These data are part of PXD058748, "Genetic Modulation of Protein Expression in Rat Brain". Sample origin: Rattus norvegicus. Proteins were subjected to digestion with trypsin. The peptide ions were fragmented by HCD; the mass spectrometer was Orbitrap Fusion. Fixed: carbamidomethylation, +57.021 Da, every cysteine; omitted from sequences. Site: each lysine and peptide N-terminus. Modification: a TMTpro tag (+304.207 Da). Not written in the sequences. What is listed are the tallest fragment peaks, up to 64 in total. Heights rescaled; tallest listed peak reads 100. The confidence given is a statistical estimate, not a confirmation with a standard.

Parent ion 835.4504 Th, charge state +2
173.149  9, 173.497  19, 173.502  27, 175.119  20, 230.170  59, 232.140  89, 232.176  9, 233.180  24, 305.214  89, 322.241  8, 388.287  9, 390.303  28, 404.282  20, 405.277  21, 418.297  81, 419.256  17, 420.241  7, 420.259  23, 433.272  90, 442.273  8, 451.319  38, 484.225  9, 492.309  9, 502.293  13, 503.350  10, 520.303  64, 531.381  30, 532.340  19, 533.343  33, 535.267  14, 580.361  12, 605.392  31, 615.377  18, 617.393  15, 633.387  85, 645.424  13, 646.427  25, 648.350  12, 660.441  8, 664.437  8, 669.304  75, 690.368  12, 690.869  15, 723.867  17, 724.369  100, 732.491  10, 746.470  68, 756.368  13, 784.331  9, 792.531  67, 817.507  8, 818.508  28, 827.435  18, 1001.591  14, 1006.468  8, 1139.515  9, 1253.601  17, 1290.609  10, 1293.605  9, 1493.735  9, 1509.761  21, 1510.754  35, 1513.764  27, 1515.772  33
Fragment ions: y1 175.119, y2 232.140, y4 484.225, y6 669.304, y7 784.331, y10 1139.515, b1 418.297, b2 531.381, b6 1001.591, a1 390.303, intact tag 305.214
Assignment: LIQNLDANHDGR
Probability: 98%
Elemental formula: C64[13C]7H117N21[15N]2O23; Precursor error: -0.3 ppm; Matched intensity: 26%; Bonds covered: 7 of 11; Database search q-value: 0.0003; Neutral mass: 1668.886 Da; Residues whose order the peaks leave open: Q3-L5, A7-N8, H9-D10